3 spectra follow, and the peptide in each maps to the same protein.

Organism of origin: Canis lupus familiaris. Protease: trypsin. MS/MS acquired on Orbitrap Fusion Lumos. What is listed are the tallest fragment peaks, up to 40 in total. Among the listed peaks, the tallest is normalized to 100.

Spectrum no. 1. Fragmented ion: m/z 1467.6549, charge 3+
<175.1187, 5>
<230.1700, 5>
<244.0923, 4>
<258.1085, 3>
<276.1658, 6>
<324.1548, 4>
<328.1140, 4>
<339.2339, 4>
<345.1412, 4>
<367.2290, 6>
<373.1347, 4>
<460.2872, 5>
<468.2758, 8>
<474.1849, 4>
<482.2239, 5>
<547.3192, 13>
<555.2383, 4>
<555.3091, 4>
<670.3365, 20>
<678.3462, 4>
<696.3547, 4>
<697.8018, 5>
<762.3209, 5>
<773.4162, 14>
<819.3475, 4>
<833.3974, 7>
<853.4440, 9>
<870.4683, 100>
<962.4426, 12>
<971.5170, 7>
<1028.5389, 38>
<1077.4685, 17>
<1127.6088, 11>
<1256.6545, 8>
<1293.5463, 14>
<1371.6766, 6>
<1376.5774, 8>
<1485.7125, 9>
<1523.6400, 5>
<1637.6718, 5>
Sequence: [TMT6plex]-HTSDYEDTDTEGGAYTDQELDETLNDEVGTPPESAITR
Confidence: 99%
Runners-up: none
Peak annotations:
175.1187 → y1
276.1658 → y2
460.2872 → y4
547.3192 → y5
773.4162 → y7
870.4683 → y8
971.5170 → y9
1028.5389 → y10
1127.6088 → y11
1256.6545 → y12
1371.6766 → y13
1485.7125 → y14
367.2290 → b1
468.2758 → b2
555.3091 → b3
670.3365 → b4
833.3974 → b5
962.4426 → b6
1077.4685 → b7
1293.5463 → b9
697.8018 → b10^2
1523.6400 → b11
762.3209 → b11^2
1637.6718 → b13
819.3475 → b13^2
853.4440 → y8-17
1376.5774 → b10-18
339.2339 → a1
244.0923 → DQ internal
258.1085 → QE internal
324.1548 → PPE internal
345.1412 → TDQ internal
373.1347 → DQE internal
474.1849 → TDQE internal
482.2239 → PPESA internal
230.1700 → tag ion

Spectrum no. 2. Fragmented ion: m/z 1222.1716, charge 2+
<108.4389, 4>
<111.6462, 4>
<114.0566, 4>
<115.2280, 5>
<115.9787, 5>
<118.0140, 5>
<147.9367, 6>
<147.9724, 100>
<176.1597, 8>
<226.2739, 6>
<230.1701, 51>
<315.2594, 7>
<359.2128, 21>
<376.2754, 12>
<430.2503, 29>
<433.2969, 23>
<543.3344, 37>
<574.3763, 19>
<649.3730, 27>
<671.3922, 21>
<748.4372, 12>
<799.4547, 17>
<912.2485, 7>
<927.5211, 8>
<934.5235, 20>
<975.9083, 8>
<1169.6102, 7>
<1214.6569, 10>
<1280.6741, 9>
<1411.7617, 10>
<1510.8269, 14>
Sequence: [TMT6plex]-EAIQQQQNQLVWVSEGK[TMT6plex]
Confidence: 99%
Runners-up: none
Peak annotations:
376.2754 → y1
433.2969 → y2
649.3730 → y4
748.4372 → y5
934.5235 → y6
359.2128 → b1
430.2503 → b2
543.3344 → b3
671.3922 → b4
799.4547 → b5
1169.6102 → b8
230.1701 → tag ion

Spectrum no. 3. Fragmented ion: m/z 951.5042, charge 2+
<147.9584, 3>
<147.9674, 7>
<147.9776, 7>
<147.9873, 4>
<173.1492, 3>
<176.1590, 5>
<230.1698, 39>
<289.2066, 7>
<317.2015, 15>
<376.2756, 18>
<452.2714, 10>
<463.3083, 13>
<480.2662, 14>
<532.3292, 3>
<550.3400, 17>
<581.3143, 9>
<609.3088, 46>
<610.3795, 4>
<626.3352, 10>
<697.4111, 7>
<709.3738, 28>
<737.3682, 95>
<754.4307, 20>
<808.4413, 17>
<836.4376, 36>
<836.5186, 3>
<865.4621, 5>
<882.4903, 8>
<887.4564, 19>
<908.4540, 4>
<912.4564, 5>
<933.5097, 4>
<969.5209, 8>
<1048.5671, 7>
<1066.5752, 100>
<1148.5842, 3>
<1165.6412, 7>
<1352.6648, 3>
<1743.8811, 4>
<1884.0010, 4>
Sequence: [TMT6plex]-SYEQVPSQGFSSK[TMT6plex]
Confidence: 99%
Runners-up: none
Peak annotations:
376.2756 → y1
463.3083 → y2
550.3400 → y3
697.4111 → y4
754.4307 → y5
882.4903 → y6
969.5209 → y7
1066.5752 → y8
1165.6412 → y9
317.2015 → b1
480.2662 → b2
609.3088 → b3
737.3682 → b4
836.4376 → b5
1148.5842 → b8
1352.6648 → b10
532.3292 → y3-18
865.4621 → y6-17
1048.5671 → y8-18
289.2066 → a1
452.2714 → a2
581.3143 → a3
709.3738 → a4
808.4413 → a5
230.1698 → tag ion

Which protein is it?
Tight junction protein 1 (TJP1, O97758).